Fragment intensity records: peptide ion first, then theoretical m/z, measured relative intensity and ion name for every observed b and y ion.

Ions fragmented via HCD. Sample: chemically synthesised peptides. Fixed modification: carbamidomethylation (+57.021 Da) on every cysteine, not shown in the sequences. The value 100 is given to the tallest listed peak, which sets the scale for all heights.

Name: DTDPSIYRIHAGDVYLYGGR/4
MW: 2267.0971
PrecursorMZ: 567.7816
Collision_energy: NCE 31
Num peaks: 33
175.119 8 y1
217.082 9 b2
226.616 10 y4^2+
232.140 3 y2
283.158 4 y5^2+
289.162 47 y3
332.109 3 b3
452.225 100 y4
547.283 2 y14^3+
565.309 37 y5
568.606 2 b15^3+
599.796 4 b10^2+
604.296 2 y11^2+
613.988 2 y16^3+
635.315 5 b11^2+
646.339 20 y17^3+
663.826 7 b12^2+
684.681 5 y18^3+
718.364 2 y19^3+
721.339 53 b13^2+
728.373 10 y6
738.889 3 y13^2+
770.873 44 b14^2+
820.421 5 y14^2+
827.441 3 y7
852.405 23 b15^2+
876.963 3 y15^2+
908.947 2 b16^2+
920.479 7 y16^2+
999.489 2 y9
1061.526 1 b9
1070.526 2 y10
1198.585 1 b10

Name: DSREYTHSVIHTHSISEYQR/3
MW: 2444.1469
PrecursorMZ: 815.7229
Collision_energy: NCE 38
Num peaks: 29
175.119 49 y1
203.066 3 b2
303.178 7 y2
326.140 11 b5^2+
359.167 10 b3
445.194 51 b7^2+
466.241 33 y3
488.210 4 b4
488.710 88 b8^2+
510.249 10 y8^2+
538.244 18 b9^2+
560.773 3 y9^2+
594.786 7 b10^2+
595.283 8 y4
629.302 8 y10^2+
651.273 5 b5
663.315 8 b11^2+
682.315 33 y5
752.321 23 b6
795.400 32 y6
825.885 4 b14^2+
882.432 100 y7
889.380 12 b7
976.412 15 b8
1019.490 62 y8
1075.480 25 b9
1120.538 41 y9
1188.564 21 b10
1257.597 22 y10

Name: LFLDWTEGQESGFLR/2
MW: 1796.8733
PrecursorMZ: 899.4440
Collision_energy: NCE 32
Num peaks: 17
175.119 22 y1
261.160 67 b2
288.203 7 y2
374.244 6 b3
489.271 14 b4
492.293 12 y4
562.273 4 y10^2+
579.325 21 y5
675.350 5 b5
708.367 15 y6
836.426 12 y7
893.448 79 y8
1022.490 63 y9
1123.538 100 y10
1309.617 57 y11
1424.644 63 y12
1537.728 33 y13

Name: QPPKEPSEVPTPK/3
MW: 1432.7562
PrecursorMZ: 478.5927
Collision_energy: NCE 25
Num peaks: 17
147.113 5 y1
221.637 30 y4^2+
226.119 1 b2
244.166 48 y2
271.171 6 y5^2+
345.213 3 y3
427.735 45 y8^2+
442.266 100 y4
541.334 30 y5
545.282 7 b10^2+
556.303 13 y10^2+
604.830 79 y11^2+
653.356 6 y12^2+
670.377 30 y6
757.409 14 y7
854.462 18 y8
983.504 7 y9

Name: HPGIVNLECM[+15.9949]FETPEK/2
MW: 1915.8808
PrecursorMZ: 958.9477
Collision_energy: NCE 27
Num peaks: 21
147.113 9 y1
235.119 100 b2
276.155 4 y2
373.208 52 y3
405.224 4 b4
474.256 19 y4
504.293 6 b5
603.298 5 y5
731.420 4 b7
750.367 5 y6
860.462 4 b8
890.418 83 y15^2+
1057.433 5 y8
1186.475 5 y9
1299.560 6 y10
1413.603 11 y11
1443.640 7 b12
1512.671 8 y12
1544.687 11 b13
1682.776 39 y14
1779.829 11 y15

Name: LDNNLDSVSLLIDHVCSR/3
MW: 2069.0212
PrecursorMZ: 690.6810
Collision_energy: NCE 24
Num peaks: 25
175.119 3 y1
229.118 19 b2
329.658 2 y5^2+
343.161 5 b3
387.172 2 y6^2+
422.182 2 y3
443.714 3 y7^2+
457.204 12 b4
500.256 2 y8^2+
521.250 2 y4
556.798 4 y9^2+
570.288 9 b5
600.314 17 y10^2+
649.848 9 y11^2+
658.309 5 y5
693.364 28 y12^2+
750.877 100 y13^2+
773.336 8 y6
807.419 35 y14^2+
864.441 20 y15^2+
886.420 8 y7
921.462 31 y16^2+
978.976 28 y17^2+
999.504 4 y8
1199.620 2 y10

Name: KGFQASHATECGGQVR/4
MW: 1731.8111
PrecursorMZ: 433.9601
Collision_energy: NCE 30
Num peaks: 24
175.119 30 y1
186.124 2 b2
230.137 2 y4^2+
231.129 2 b4^2+
274.187 44 y2
333.192 5 b3
338.663 7 y6^2+
378.693 30 b7^2+
402.246 35 y3
414.212 29 b8^2+
459.267 60 y4
461.251 2 b4
464.735 52 b9^2+
516.289 100 y5
529.257 49 b10^2+
532.288 2 b5
609.272 4 b11^2+
619.320 8 b6
637.783 4 b12^2+
666.294 2 b13^2+
676.320 11 y6
756.379 11 b7
827.416 9 b8
928.464 2 b9

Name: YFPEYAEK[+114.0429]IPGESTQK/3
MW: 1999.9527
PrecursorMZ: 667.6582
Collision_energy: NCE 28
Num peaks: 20
147.113 1 y1
311.139 14 b2
373.688 25 y7^2+
376.219 1 y3
463.251 3 y4
592.294 2 y5
649.315 8 y6
700.298 1 b5
732.870 3 y12^2+
746.368 100 y7
797.391 2 y13^2+
845.918 44 y14^2+
859.452 9 y8
919.452 2 y15^2+
1101.590 3 y9
1142.515 2 b8
1230.632 3 y10
1255.599 1 b9
1301.670 2 y11
1464.733 1 y12

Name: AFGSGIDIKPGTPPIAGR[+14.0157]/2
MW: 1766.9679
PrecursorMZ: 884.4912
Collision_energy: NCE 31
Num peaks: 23
189.135 3 y1
276.134 1 b3
363.166 1 b4
420.188 3 b5
440.256 1 y9^2+
504.303 6 y10^2+
527.330 1 y5
533.272 4 b6
560.846 3 y11^2+
624.383 16 y6
648.299 14 b7
703.412 1 y14^2+
746.928 3 y15^2+
761.383 7 b8
775.438 5 y16^2+
782.452 4 y8
848.973 3 y17^2+
879.505 100 y9
889.478 2 b9
1007.600 19 y10
1120.684 15 y11
1144.600 3 b12
1235.711 9 y12

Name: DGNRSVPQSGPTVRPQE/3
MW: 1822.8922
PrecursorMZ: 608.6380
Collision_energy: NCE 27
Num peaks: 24
148.060 7 y1
363.680 16 b7^2+
373.172 7 y3
413.725 51 y7^2+
427.709 16 b8^2+
442.235 11 y8^2+
443.200 2 b4
471.225 12 b9^2+
485.751 7 y9^2+
499.736 7 b10^2+
529.273 11 y4
530.232 4 b5
598.307 44 y11^2+
628.341 11 y5
629.300 100 b6
726.371 7 b14^2+
729.389 12 y6
826.442 54 y7
838.927 4 b16^2+
854.411 12 b8
883.463 25 y8
941.444 12 b9
970.495 35 y9
998.465 16 b10